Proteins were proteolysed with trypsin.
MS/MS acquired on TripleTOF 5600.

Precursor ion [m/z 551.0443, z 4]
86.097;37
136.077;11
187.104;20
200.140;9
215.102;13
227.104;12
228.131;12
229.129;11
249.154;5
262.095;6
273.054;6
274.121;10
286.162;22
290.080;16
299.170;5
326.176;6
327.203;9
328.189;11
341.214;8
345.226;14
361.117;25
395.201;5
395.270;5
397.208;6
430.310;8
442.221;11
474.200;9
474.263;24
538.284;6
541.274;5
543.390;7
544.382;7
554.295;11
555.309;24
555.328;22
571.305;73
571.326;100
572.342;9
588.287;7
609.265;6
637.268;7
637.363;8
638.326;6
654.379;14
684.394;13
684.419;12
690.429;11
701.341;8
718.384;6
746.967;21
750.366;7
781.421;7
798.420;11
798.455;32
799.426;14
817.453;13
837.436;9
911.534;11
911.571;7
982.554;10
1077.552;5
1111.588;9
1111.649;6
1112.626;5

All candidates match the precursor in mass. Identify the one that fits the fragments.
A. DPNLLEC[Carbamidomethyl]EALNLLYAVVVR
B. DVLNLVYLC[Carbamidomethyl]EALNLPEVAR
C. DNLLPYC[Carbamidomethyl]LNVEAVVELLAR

Candidate B: DVLNLVYLC[Carbamidomethyl]EALNLPEVAR.

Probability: 99%
Explained peaks:
- 345.226: y3
- 474.263: y4
- 571.326: y5
- 286.162: y5^2
- 684.394: y6
- 798.455: y7
- 911.534: y8
- 982.554: y9
- 215.102: b2
- 328.189: b3
- 555.309: b5
- 654.379: b6
- 817.453: b7
- 229.129: y2-NH3
- 554.295: y5-NH3
- 781.421: y7-NH3
- 538.284: b5-NH3
- 637.363: b6-NH3
- 799.426: b7-H2O
- 187.104: a2
- 227.104: internal PE
- 274.121: internal LC[Carbamidomethyl]
- 290.080: internal C[Carbamidomethyl]E
- 299.170: internal ALN
- 327.203: internal VLN
- 361.117: internal C[Carbamidomethyl]EA
- 397.208: internal PEVA
- 474.200: internal LC[Carbamidomethyl]EA
- 86.097: imm. L/I
- 136.077: imm. Y